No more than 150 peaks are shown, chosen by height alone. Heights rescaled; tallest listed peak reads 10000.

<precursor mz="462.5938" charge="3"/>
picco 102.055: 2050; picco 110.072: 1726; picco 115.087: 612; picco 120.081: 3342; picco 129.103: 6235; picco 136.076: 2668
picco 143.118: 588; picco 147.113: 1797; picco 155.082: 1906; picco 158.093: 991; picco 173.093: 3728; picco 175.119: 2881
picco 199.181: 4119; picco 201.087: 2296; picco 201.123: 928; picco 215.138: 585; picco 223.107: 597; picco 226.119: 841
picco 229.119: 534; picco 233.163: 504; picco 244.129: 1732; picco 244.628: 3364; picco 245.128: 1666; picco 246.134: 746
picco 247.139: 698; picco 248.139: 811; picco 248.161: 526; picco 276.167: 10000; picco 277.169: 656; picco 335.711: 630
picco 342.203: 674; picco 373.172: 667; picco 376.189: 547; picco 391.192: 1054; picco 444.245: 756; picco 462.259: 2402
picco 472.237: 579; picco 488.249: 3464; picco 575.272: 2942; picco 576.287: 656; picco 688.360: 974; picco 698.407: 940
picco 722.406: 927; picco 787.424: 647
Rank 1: LIDKEVISPDTR (prob. 0.99)
Calculated monoisotopic mass: 1384.7562 Da; Share of listed intensity explained: 53%; Protein: NADH-cytochrome b5 reductase 3 (Cyb5r3, Q9DCN2); Location: 47-58; Organism: Mus musculus; Measured neutral mass: 1384.760 Da; Order not shown by the fragments: L1-D3, K4-E5
Peaks accounted for: 175.119 (y1), 276.167 (y2), 391.192 (y3), 488.249 (y4), 244.628 (y4^2), 575.272 (y5), 688.360 (y6), 787.424 (y7), 342.203 (b3), 698.407 (b6), 158.093 (y1-17), 199.181 (a2), 201.123 (int. IS), 229.119 (int. ID), 244.129 (int. DK), 373.172 (int. DKE), 472.237 (int. DKEV), 102.055 (imm E), 245.128 (y4^2 isotope), 277.169 (y2 isotope)

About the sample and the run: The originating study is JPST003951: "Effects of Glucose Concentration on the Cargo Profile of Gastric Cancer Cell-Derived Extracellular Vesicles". This one is from Mus musculus. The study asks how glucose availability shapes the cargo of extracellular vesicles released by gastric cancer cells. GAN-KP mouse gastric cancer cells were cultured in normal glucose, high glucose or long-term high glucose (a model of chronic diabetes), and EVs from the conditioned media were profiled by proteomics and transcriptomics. Sample details: strain: GAN-KP gastric cancer cells; material: extracellular vesicles from conditioned medium. Digestion of the proteins employed trypsin. Measurements were performed with Q Exactive as the instrument.